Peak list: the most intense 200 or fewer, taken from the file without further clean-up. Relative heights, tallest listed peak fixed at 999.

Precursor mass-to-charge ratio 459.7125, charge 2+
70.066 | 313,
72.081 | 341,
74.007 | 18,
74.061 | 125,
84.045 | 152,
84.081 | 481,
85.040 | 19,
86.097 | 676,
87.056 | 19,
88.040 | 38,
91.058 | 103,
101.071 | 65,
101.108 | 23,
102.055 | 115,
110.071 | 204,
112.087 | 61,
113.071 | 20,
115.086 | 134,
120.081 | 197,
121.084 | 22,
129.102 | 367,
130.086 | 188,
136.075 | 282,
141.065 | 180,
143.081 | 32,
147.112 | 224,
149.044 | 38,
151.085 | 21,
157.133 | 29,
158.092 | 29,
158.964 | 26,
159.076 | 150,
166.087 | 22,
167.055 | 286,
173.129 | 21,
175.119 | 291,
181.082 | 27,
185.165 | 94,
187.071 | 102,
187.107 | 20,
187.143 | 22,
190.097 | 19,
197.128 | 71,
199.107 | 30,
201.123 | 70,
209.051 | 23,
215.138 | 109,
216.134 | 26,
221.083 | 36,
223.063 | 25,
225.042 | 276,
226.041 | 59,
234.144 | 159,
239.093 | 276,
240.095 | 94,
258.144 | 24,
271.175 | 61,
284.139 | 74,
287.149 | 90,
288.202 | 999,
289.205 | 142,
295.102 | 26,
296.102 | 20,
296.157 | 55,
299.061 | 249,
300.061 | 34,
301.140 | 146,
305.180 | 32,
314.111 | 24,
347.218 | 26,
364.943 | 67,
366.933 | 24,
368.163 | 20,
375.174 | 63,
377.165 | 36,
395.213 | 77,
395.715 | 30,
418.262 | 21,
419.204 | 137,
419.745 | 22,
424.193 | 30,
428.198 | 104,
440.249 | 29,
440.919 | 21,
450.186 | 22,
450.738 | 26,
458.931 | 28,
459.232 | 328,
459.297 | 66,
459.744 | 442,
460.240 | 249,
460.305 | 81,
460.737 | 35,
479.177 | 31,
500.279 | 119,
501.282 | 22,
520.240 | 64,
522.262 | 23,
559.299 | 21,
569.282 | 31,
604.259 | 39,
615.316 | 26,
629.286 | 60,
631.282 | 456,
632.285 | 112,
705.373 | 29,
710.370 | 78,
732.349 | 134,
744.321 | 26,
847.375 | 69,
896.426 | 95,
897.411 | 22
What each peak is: 86.097 [imm L/I], 84.081 [imm K-NH3], 129.102 [y1-H2O], 136.075 [imm Y], 147.112 [y1], 130.086 [y1-NH3], 234.144 [y2], 159.076 [a2], 732.349 [y6], 187.071 [b2], 201.123 [y4-NH3++], 847.375 [y7], 88.040 [imm D], 305.180 [y3], 569.282 [y5], 424.193 [y7++], 216.134 [y2-H2O], 101.108 [imm K], 418.262 [y4]
Hits:
  ADYEIASK with a sodium ion in place of a proton (+21.982 Da); the site is not settled (medium, 75%)
Neutral mass: 917.410 Da

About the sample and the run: The sample was taken from Homo sapiens. Digest: trypsin. Peptides were fragmented with HCD and the spectra were recorded on Q Exactive.